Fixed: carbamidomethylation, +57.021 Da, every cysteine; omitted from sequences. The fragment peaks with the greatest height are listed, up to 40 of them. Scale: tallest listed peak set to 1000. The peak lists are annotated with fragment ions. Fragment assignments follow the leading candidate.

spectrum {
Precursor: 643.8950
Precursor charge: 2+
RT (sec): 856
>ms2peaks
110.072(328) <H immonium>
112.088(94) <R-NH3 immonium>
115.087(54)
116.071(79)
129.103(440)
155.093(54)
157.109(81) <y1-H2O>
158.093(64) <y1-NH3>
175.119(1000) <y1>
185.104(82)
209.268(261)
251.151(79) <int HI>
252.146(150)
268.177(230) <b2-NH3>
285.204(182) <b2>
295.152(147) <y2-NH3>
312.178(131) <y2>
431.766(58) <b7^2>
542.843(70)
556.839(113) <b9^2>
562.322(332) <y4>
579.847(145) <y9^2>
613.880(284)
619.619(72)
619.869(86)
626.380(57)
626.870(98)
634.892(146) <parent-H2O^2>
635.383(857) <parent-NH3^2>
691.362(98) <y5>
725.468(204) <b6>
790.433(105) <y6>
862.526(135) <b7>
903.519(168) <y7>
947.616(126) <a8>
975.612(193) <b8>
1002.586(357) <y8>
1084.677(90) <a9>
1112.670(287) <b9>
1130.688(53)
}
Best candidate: KRVLVEHIHR 99%
Modified residues: none | Elemental formula: C57H99N21O13 | Error: +1.8 ppm | Cleavages seen: 9 of 9

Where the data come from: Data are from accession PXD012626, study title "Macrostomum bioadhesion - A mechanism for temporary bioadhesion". The sample under study is from Macrostomum lignano. The study identifies the proteins behind temporary adhesion in the flatworm Macrostomum lignano. Adhesive footprints from intact and tail-amputated worms, deglycosylated tail tissue, and lectin PNA pull-downs with blocked-lectin controls were analysed by LC-MS/MS after digestion with different proteases. For digestion, Lys-N was used. Fragmentation: HCD; instrument: Q Exactive.